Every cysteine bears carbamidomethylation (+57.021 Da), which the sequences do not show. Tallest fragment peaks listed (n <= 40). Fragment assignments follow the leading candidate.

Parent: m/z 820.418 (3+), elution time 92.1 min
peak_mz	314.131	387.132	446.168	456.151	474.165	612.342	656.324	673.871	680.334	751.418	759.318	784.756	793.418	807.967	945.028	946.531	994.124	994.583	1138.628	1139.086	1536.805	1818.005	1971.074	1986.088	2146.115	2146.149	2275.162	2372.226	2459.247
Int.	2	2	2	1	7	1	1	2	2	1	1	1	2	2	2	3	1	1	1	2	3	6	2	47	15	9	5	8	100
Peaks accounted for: 2459.247: prec+; 1986.088: y18+; 2146.115: y19+; 2372.226: y21+; 474.165: b4+; 1818.005: y16+; 2275.162: y20+; 446.168: a4+; 314.131: b3+; 945.028: y17++; 680.334: y6+; 387.132: int PEC; 793.418: y7+; 456.151: b4-H2O+
Sequence: SPECPAGFIRPPLIMLSVDGFR 0.90
Modified residues: only the fixed ones; Chemical formula: C111H175N29O30S2; Bonds covered: 8 of 21; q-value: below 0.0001; Neutral mass: 2458.232 Da; Order taken from the database: G7-M15, S17-R22

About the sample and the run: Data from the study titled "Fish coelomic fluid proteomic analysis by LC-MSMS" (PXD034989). Protease used: trypsin. For these measurements the instrument was timsTOF Pro.